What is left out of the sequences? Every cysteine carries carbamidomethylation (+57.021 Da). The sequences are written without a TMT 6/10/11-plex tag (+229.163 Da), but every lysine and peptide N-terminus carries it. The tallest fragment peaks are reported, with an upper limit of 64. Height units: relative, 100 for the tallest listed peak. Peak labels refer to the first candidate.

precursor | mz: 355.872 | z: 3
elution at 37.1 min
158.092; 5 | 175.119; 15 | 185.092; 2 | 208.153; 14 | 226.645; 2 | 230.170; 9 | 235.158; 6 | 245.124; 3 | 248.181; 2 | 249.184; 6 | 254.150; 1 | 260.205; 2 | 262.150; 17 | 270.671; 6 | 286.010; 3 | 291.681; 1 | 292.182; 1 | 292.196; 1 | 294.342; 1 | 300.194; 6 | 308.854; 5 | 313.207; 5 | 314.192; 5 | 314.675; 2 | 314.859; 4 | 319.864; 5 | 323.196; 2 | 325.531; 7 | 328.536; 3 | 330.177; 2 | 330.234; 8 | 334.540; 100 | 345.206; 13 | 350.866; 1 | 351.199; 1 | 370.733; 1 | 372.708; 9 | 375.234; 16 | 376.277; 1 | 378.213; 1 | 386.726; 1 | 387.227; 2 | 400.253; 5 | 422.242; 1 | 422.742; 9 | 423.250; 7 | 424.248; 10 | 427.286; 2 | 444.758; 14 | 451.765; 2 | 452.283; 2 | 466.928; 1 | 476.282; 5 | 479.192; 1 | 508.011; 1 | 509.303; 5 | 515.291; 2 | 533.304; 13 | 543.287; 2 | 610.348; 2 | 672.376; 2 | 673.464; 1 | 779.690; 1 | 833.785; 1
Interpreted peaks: y1 175.119, y2 262.150, y3 375.234, y4 476.282, y6²⁺ 345.206, b2 533.304, y1-NH3 158.092, y2-NH3 245.124, y6-NH3 672.376, b2-H2O 515.291, parent-CH4SO³⁺ 334.540, intact tag 230.170
Proposed peptides:
* M[Oxidation]RGTISR	0.99
Modifications: oxidation on M1
Chemical formula: C40[13C]4H81N14[15N]O13S
Explained intensity: 52%
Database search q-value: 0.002
Observed mass: 1064.594 Da
Order taken from the database: none

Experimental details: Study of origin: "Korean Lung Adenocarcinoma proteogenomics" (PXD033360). The biological source of the sample is Homo sapiens. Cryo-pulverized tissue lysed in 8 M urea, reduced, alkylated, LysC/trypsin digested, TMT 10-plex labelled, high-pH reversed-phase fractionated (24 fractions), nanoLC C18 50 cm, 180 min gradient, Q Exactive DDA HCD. Experimental condition: material: lung tissue; clinical group: never-smoker lung adenocarcinoma without EGFR or ALK alteration; extract: tryptic peptides, high-pH reversed-phase fraction, global proteome; fraction: 12. Protease: trypsin. MS instrument: Q Exactive | fragmentation: HCD.